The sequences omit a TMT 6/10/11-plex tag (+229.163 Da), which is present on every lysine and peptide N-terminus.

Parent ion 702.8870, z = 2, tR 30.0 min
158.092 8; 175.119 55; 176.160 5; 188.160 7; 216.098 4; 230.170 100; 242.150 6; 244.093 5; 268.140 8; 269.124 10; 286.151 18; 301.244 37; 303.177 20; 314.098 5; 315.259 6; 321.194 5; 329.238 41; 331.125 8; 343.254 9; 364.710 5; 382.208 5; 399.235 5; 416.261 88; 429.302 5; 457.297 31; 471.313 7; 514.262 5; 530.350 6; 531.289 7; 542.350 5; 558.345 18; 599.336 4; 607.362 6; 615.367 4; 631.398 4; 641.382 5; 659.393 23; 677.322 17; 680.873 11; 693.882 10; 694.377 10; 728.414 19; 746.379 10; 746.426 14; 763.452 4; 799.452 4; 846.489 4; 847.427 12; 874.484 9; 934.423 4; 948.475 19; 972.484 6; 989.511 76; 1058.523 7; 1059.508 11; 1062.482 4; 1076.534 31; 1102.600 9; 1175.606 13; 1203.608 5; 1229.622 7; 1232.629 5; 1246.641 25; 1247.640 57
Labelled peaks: 158.092: y1-17, 175.119: y1, 216.098: internal SQ, 230.170: whole tag, 242.150: internal LQ, 244.093: internal QD, 286.151: y2-17, 301.244: a1, 303.177: y2, 329.238: b1, 331.125: internal SQD, 399.235: y3-17, 416.261: y3, 429.302: a2, 457.297: b2, 514.262: y4-17, 530.350: a3, 531.289: y4, 558.345: b3, 631.398: a4, 641.382: b4-18, 659.393: b4, 693.882: precursor-18^2+, 694.377: precursor-17^2+, 728.414: b5-18, 746.379: y6, 746.426: b5, 846.489: a6, 847.427: y7, 874.484: b6, 948.475: y8, 972.484: b7-17, 989.511: b7, 1058.523: y9-18, 1059.508: y9-17, 1076.534: y9, 1102.600: b8
Proposed peptides:
1. VQTTSQDLQR, very strong, 99%
Modified residues: only the fixed ones | Formula: C55[13C]4H102N17[15N]O21 | Calculated monoisotopic mass: 1403.7571 Da | Precursor error: +1.6 ppm | Explained intensity: 75% | Cleavages seen: 9 of 9 | Protein: LD27581p (Syx13, Q9VU45) | Position in protein: 99-108 | Precursor neutral mass: 1403.759 Da | Order not fixed by the main ion series: none

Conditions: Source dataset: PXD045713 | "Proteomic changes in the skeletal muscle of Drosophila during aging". This sample is of Drosophila melanogaster origin. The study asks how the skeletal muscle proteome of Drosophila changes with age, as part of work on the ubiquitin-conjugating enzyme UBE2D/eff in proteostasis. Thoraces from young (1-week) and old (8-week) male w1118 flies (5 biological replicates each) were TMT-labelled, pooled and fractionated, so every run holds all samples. Recorded for this sample: run type: fraction series; strain: w1118; material: thorax (skeletal muscle), male; mixed conditions: age 1 week and 8 weeks; fraction: 10. enzyme=trypsin. Instrument = Orbitrap Fusion; fragmentation = HCD.